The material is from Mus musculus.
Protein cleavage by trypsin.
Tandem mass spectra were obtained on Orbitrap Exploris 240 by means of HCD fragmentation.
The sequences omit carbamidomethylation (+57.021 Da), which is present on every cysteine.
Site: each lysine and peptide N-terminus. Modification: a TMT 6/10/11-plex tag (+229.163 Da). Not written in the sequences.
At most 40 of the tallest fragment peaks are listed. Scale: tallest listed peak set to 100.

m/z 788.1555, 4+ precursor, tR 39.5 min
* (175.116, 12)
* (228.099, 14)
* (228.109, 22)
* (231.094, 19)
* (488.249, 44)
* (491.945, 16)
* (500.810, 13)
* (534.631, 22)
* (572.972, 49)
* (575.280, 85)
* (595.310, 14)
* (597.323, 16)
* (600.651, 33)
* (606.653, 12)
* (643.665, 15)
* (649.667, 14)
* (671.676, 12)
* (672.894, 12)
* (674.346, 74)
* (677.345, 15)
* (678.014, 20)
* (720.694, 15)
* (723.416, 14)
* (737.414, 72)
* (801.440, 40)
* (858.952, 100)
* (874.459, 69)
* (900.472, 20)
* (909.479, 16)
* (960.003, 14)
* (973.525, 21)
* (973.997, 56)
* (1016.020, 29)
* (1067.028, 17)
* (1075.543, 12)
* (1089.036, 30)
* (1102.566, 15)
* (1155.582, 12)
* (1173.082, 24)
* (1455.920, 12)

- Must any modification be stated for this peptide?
  The answer is no.

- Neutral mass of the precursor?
  In daltons, 3148.593, from (m/z − 1.00728) × 4.

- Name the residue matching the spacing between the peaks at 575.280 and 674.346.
  The spacing comes out at 99.066. That corresponds to valine (V), residue mass 99.068.

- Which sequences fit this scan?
  KRQEVSGTEQDTETEVSLVSGQQR (very strong)

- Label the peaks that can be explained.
  858.952 b11++, 575.280 y5+, 674.346 y6+, 737.414 b9++, 874.459 y8+, 973.997 b13++, 572.972 b11+++, 488.249 y4+, 801.440 b10++, 1089.036 b15++, 1173.082 b17-H2O++, 534.631 b10+++, 973.525 y9+, 900.472 b12-H2O++, 231.094 internal TE, 491.945 b9+++, 909.479 b12++, 1102.566 y10+, 649.667 b13+++, 500.810 b4++, 672.894 b8++, 606.653 b12+++, 175.116 y1+

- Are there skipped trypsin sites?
  n = 2; after K1 and R2.

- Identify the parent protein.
  Ankyrin-1 (Ank1, Q02357), residues 1644 to 1667.

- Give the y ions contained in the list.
  y1, y4, y5, y6, y8, y9 and y10.